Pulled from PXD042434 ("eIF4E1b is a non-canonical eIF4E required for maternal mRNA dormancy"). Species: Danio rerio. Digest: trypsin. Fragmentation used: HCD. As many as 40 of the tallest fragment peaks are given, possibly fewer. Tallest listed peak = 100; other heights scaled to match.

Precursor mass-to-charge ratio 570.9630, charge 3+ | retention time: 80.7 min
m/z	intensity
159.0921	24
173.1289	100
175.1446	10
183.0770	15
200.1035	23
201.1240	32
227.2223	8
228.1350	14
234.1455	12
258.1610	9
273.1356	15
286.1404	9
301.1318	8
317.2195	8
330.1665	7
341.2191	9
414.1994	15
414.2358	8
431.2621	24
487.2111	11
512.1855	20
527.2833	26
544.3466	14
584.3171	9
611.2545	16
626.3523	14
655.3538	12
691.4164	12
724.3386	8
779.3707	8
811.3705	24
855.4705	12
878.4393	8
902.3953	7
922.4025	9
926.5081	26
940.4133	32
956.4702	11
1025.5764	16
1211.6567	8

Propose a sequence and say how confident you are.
{"AQNWWVASIAHSVNK": "99%"}

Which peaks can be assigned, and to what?
159.0921 is imm. W; 183.0770 is b2-NH3; 200.1035 is b2; 487.2111 is internal NWW; 584.3171 is y5; 655.3538 is y6; 855.4705 is y8; 926.5081 is y9; 1025.5764 is y10; 1211.6567 is y11

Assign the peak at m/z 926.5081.
You are looking at y9 at m/z 926.5081, which corresponds to the last 9 residues (ASIAHSVNK), charge 1+.

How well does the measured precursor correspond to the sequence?
Error in ppm: +2.0 (calculated m/z 570.9619).

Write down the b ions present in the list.
b2.

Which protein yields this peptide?
Dihydropteridine reductase (qdprb.2, A0A2R8PY37), residues 44 to 58.